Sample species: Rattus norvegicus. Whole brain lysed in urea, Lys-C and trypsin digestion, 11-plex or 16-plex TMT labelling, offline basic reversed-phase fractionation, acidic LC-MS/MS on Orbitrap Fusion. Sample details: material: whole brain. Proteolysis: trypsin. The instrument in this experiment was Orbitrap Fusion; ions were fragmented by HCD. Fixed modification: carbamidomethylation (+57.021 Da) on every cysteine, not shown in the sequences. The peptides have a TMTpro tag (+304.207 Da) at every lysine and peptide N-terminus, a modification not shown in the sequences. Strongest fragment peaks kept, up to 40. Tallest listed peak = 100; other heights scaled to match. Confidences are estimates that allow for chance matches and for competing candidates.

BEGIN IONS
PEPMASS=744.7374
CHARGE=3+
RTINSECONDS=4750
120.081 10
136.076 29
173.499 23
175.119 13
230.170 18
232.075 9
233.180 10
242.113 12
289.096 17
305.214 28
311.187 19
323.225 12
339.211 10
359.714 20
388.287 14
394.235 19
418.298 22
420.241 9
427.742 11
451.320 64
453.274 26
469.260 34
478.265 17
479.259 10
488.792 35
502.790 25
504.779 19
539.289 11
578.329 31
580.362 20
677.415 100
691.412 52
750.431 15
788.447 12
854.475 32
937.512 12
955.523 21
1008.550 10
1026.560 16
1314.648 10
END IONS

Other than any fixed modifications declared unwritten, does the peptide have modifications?
None.

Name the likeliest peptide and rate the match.
LCLYTACAGIQPEK
ID confidence: very strong, 99%

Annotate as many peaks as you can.
m/z 136.076: immonium Y
m/z 232.075: int AC
m/z 289.096: int CAG
m/z 305.214: tag ion
m/z 339.211: y_3++
m/z 394.235: y_4-H2O++
m/z 418.298: b_1
m/z 451.320: y_1
m/z 578.329: b_2
m/z 580.362: y_2
m/z 677.415: y_3
m/z 691.412: b_3
m/z 788.447: y_4-NH3
m/z 854.475: b_4
m/z 937.512: b_5-H2O
m/z 955.523: b_5
m/z 1008.550: b_6-H2O
m/z 1026.560: b_6
m/z 1314.648: b_9

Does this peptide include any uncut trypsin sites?
It has none.

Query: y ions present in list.
y1, y2 and y3.

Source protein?
Malic enzyme (Me2, A0A0G2K502), residues 198 to 211.